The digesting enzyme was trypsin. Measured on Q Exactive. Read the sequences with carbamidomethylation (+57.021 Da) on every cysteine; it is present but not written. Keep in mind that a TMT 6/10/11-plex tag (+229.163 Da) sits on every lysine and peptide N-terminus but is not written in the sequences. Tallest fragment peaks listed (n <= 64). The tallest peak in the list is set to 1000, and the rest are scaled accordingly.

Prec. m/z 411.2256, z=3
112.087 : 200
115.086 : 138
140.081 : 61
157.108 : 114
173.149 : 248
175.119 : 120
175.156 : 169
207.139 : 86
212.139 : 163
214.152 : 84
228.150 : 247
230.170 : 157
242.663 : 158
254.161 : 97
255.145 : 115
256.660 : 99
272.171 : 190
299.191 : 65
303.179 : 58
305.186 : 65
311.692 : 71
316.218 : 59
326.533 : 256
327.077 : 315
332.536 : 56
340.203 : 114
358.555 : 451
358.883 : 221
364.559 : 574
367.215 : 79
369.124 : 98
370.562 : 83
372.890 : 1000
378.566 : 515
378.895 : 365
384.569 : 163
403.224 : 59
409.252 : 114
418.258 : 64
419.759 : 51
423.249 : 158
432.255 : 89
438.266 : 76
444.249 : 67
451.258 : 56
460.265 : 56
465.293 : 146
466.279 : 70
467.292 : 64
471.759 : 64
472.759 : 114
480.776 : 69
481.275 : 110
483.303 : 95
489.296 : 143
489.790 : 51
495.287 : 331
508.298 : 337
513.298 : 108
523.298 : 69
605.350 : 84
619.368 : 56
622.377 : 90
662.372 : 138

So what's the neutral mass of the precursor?
Taking the proton mass 1.00728 off the m/z and then multiplying by 3 gives 1230.655 Da.

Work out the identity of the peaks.
175.12: y1
272.17: y2
622.38: y5
311.69: y5++
340.20: y6++
418.26: y7++
157.11: y1-H2O
254.16: y2-H2O
255.15: y2-NH3
508.30: y4-NH3
605.35: y5-NH3
303.18: y5-NH3++
662.37: y6-NH3
228.15: b2-H3PO4++
256.66: b3-H3PO4++
305.19: b4-H3PO4++
378.57: prec-H3PO4+++
112.09: Imm-R-NH3
230.17: tag ion

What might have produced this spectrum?
S(ph)RGPPRPR, 0.99

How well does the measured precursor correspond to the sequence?
m/z (calc) = 411.2256; error = 0.0 ppm.

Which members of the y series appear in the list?
y1, y2, y5, y6 and y7.

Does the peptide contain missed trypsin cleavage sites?
1, located after R2.